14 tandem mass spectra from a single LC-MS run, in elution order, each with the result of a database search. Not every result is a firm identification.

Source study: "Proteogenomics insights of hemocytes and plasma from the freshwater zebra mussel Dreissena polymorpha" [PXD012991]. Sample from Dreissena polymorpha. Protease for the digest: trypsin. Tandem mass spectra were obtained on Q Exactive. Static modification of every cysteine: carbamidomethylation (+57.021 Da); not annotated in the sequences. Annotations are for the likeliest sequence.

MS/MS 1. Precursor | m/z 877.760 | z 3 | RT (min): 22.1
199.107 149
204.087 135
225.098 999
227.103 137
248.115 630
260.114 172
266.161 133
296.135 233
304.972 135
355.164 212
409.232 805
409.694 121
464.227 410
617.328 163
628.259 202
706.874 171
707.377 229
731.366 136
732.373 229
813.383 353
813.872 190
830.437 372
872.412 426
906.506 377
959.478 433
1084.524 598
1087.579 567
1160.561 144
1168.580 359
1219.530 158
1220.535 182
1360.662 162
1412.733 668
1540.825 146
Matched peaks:
ion	m/z
y3	409.232
y5	617.328
y6	731.366
y7	830.437
y8	959.478
y9	1087.579
y12	1412.733
y12++	706.874
y14	1540.825
y20++	1084.524
y22++	1168.580
b2	225.098
b3	296.135
b5	464.227
b8++	409.694
b13	1219.530
b23++	1160.561
internal-PE-CO	199.107
internal-PE	227.103
internal-PQE	355.164
internal-PQEASN[+0.9840]	628.259
y12++ isotope	707.377
b13 isotope	1220.535
Candidate: HSAPAPQEASN[+0.9840]GAPEVKEVNAHPHR [90%]
PTMs: deamidation on N11

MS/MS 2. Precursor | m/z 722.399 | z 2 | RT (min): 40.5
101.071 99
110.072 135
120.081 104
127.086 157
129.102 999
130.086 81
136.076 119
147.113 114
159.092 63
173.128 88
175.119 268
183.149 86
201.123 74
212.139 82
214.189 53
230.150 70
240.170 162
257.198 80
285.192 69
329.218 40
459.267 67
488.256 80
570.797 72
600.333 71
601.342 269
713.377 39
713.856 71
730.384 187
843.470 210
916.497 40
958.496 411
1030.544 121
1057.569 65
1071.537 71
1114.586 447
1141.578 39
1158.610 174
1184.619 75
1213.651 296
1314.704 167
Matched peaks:
ion	m/z
y1	175.119
y5	459.267
y7	601.342
y8	730.384
y9	843.470
y10	958.496
y11	1057.569
y12	1114.586
y13	1213.651
y14	1314.704
b2	230.150
b3	329.218
b6	600.333
b2-H2O	212.139
internal-TV-CO	173.128
internal-TV	201.123
Candidate: KTVGVDIEAAGAGVR picked at isotope +1 [99%]
PTMs: none

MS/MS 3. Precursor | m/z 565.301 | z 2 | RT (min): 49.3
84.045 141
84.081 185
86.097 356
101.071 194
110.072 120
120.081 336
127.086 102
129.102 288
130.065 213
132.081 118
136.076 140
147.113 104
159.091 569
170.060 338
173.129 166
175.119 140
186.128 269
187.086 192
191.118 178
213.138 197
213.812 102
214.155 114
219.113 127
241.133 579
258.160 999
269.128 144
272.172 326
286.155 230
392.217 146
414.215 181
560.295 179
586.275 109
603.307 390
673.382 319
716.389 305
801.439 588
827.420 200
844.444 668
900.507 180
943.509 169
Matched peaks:
ion	m/z
y1	175.119
y2	272.172
y4	603.307
y5	716.389
y6	844.444
y7	943.509
b2	286.155
b3	414.215
y4-NH3	586.275
y6-NH3	827.420
a2	258.160
immonium Q-NH3	84.045
immonium L/I	86.097
immonium Q	101.071
immonium W	159.091
Candidate: WVQICK[+43.0058]PR [90%]
PTMs: carbamylation on K6

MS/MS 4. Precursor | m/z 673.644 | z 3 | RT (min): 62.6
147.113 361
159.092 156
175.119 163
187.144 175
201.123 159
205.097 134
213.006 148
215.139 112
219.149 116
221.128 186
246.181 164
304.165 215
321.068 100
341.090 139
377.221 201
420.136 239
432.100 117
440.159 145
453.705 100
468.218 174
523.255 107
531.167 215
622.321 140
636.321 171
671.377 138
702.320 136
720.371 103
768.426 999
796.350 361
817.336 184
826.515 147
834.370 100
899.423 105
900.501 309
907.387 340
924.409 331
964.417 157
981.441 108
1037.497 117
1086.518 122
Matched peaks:
ion	m/z
y1	147.113
y2	246.181
y3	377.221
y5	636.321
y6	796.350
y7	924.409
y8	1037.497
b7	834.370
b8	981.441
y7-NH3	907.387
b7-NH3	817.336
internal-CCV	420.136
Candidate: QSM[+15.9949]KLDDFIQCCVMVK picked at isotope +1 [99%]
PTMs: oxidation on M3

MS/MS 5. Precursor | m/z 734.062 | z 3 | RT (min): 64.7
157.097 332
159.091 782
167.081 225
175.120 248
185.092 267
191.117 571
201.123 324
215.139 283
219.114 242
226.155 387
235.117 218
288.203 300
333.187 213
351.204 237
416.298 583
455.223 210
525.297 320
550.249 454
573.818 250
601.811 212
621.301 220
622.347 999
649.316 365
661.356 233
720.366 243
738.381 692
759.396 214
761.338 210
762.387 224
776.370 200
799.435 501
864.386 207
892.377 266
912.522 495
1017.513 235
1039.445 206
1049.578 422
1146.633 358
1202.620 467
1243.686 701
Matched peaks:
ion	m/z
y3	351.204
y7	799.435
y8	912.522
y9	1049.578
y9++	525.297
y10	1146.633
y10++	573.818
y11	1243.686
y11++	622.347
b2	219.114
a2	191.117
internal-PKDN	455.223
Candidate: AFPKDNPSVPPHLTAYLGFK picked at isotope +1 [90%]
PTMs: none

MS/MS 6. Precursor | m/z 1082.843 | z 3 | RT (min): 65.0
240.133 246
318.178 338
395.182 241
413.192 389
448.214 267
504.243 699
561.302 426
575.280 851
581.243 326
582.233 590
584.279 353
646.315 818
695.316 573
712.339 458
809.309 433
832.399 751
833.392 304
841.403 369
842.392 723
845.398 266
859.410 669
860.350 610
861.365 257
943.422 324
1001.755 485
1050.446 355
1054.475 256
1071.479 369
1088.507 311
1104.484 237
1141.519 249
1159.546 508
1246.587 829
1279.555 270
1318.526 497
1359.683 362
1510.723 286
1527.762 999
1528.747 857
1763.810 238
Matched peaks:
ion	m/z
y3	318.178
y5	504.243
y6	575.280
y7	646.315
y8	832.399
y10	1088.507
y11	1159.546
y12	1246.587
y13	1359.683
y15	1527.762
b3	413.192
b6	712.339
b7	859.410
b9	1071.479
y9-NH3	943.422
y11-H2O	1141.519
y15-NH3	1510.723
b3-H2O	395.182
b5-H2O	581.243
b5-NH3	582.233
b6-NH3	695.316
b7-H2O	841.403
b7-NH3	842.392
b9-NH3	1054.475
Candidate: QFHADLFPDTKCEEPALSAQQWAAGENGK picked at isotope +1 [99%]
PTMs: only the fixed ones

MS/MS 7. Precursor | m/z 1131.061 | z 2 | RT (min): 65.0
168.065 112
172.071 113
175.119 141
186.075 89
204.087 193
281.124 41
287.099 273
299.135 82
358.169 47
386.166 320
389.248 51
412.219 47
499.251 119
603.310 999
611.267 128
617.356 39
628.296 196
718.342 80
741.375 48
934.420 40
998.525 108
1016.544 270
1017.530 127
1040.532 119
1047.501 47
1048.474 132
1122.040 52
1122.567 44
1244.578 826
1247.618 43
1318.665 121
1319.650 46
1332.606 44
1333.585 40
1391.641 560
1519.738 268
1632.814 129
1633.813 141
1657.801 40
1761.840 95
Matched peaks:
ion	m/z
y1	175.119
y5	603.310
y6	718.342
y8	934.420
y9	1048.474
y11	1244.578
y12	1391.641
y13	1519.738
y14	1632.814
y15	1761.840
b2	172.071
b3	287.099
b4	386.166
b5	499.251
b6	628.296
b7	741.375
b9	1016.544
b15	1657.801
b6-NH3	611.267
b9-H2O	998.525
a4	358.169
parent-NH3++	1122.040
y14 isotope	1633.813
Candidate: NGDVIELKFPVNSEDPTTER picked at isotope +1 [99%]
PTMs: none

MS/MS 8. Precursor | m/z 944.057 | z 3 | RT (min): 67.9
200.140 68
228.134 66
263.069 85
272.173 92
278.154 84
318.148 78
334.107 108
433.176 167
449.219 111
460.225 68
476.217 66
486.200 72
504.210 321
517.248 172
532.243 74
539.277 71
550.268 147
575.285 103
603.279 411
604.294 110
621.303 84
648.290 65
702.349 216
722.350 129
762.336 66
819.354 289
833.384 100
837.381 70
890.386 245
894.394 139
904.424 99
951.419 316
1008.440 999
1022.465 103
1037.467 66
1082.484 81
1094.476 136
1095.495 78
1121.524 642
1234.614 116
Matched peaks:
ion	m/z
y6	460.225
y7	517.248
y8	648.290
y9	762.336
y10	819.354
y11	890.386
y12	1037.467
y13	1094.476
b2	228.134
b9	1082.484
a2	200.140
Candidate: NLKGFYEDDYEDDMGFAGNMGGGGGGR picked at isotope +1 [90%]
PTMs: none

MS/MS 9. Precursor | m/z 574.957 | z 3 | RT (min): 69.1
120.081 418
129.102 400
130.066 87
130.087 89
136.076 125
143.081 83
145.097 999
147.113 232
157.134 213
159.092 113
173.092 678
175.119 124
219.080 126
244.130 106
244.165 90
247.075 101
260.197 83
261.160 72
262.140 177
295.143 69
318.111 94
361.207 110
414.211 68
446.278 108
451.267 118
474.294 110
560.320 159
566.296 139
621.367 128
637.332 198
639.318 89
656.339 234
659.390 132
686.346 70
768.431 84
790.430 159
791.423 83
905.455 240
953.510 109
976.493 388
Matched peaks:
ion	m/z
y1	175.119
y3	451.267
y4	566.296
y5	637.332
b2	143.081
immonium Y	136.076
Candidate: AAAGELAEDSGLADLYR picked at isotope +1 [80%]

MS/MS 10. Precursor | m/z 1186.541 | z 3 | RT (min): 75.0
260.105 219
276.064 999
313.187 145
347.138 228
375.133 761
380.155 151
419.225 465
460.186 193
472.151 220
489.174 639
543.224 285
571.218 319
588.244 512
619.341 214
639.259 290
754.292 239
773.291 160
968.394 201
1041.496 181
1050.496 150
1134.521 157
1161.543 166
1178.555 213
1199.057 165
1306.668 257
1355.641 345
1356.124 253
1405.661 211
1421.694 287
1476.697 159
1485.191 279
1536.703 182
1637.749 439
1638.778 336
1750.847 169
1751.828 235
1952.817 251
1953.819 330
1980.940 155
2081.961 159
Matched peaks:
ion	m/z
y4	419.225
y6	619.341
y10	1050.496
y11	1178.555
y12	1306.668
y13	1421.694
y14	1536.703
y15	1637.749
y16	1750.847
y18	1980.940
y19	2081.961
y19++	1041.496
y20++	1134.521
y21++	1199.057
y24++	1355.641
y26++	1485.191
b2	276.064
b3	375.133
b4	489.174
b5	588.244
y11-NH3	1161.543
y26-NH3++	1476.697
b4-NH3	472.151
b5-NH3	571.218
a3	347.138
internal-VC	260.105
internal-VNV	313.187
internal-CVAE	460.186
Candidate: CDVNVCVAEIEWTTEITDDKQNSTETVNASK picked at isotope +1 [99%]
PTMs: only the fixed ones

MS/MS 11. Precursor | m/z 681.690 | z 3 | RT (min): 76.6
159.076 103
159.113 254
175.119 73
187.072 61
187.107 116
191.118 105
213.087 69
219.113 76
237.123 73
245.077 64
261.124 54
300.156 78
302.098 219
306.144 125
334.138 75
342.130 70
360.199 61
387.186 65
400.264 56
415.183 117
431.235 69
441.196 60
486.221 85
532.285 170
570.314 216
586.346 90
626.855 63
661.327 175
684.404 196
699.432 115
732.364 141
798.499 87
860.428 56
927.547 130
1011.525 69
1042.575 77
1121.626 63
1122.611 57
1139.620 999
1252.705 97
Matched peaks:
ion	m/z
y1	175.119
y6	684.404
y5-NH3	570.314
Candidate: DSHIYTGIQTEIPLLEGR picked at isotope +1 [50%]; else PDTTRPSTTVLDTPRQTR picked at isotope +1 [10%]

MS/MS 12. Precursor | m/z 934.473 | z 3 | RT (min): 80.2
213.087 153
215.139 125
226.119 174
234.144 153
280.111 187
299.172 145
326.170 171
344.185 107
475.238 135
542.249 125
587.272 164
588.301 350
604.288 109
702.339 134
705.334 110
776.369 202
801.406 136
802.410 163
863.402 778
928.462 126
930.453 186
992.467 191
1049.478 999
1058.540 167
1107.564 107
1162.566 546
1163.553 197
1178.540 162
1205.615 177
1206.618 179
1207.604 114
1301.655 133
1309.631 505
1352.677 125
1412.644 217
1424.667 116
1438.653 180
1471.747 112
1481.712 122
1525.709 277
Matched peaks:
ion	m/z
y2	234.144
y5	588.301
y6	702.339
y7	801.406
y8	930.453
y9	1058.540
y10	1205.615
y11	1352.677
y12	1481.712
y18++	1107.564
b6	587.272
b9	992.467
b11	1206.618
b12-H2O	1301.655
parent-NH3+++	928.462
y7 isotope	802.410
Candidate: GGTNKELYEITIEFFKEVNPQESK picked at isotope +1 [99%]
PTMs: none

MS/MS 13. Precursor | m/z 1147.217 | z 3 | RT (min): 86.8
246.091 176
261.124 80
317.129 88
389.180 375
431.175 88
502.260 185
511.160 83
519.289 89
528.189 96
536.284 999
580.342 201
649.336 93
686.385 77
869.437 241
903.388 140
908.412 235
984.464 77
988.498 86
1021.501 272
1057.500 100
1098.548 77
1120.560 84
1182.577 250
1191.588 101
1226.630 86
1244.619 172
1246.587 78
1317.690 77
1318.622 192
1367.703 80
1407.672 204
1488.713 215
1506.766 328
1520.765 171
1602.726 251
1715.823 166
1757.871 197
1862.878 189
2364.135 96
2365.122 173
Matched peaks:
ion	m/z
y5	580.342
y8	869.437
y9	984.464
y11	1244.619
y14	1602.726
y15	1715.823
y16	1862.878
y17++	988.498
y20	2364.135
y20++	1182.577
b2	246.091
b3	317.129
b4	431.175
b5-NH3	528.189
internal-PYQ	389.180
internal-PYQLF	649.336
y20 isotope	2365.122
Candidate: MNANNMALTIPYQLFIDNEFLDSSDGKTFK picked at isotope +2 [65%]; else MNANN[+0.9840]MALTIPYQLFIDNEFLDSSDGKTFK picked at isotope +1 [20%]

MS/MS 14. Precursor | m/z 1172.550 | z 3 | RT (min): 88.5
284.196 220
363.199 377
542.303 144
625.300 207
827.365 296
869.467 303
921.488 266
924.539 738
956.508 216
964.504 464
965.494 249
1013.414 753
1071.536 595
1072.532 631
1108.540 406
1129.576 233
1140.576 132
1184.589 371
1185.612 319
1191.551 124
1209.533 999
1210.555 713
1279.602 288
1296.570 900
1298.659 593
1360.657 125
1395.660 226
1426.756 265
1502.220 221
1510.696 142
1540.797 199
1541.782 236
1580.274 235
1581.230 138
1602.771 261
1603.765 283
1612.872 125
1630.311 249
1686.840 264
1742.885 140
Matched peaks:
ion	m/z
y3	363.199
y5	625.300
y7	827.365
y9	1013.414
y11	1209.533
y12	1296.570
y13	1395.660
b8	956.508
b9	1071.536
b13	1540.797
y11-H2O	1191.551
b14-NH3	1686.840
b9 isotope	1072.532
Candidate: DSIREELLDLLQDYNADNVSPVGESDFDSTR picked at isotope +3 [50%]; else DSIREELLDLLQ[+0.9840]DYNADNVSPVGESDFDSTR picked at isotope +2 [15%]; else DSIREELLDLLQDYNADN[+0.9840]VSPVGESDFDSTR picked at isotope +2 [10%]; else DSIREELLDLLQDYN[+0.9840]ADNVSPVGESDFDSTR picked at isotope +2 [10%]